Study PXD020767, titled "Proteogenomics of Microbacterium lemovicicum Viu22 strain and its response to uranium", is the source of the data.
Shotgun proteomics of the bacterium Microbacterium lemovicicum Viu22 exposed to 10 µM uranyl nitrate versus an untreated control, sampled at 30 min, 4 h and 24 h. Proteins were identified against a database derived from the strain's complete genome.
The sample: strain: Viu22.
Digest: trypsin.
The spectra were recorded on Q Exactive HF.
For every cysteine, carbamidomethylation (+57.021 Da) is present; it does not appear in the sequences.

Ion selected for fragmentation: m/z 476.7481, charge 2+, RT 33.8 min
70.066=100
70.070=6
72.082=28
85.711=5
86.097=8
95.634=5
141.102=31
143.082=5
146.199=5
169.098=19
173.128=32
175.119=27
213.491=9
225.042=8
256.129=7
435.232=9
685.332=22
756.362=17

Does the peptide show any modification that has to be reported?
No modification to report.

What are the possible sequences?
VPASYPYR, probability 99%

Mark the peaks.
{"imm. P": 70.066, "imm. V": 72.082, "internal PA-CO": 141.102, "internal PA": 169.098, "y(1)": 175.119, "internal PAS": 256.129, "y(3)": 435.232, "y(5)": 685.332, "y(6)": 756.362}

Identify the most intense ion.
The annotation at m/z 70.066 is imm. P, which stands for the immonium ion of proline.

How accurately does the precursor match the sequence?
The deviation from the calculated m/z of 476.7480 is +0.2 ppm.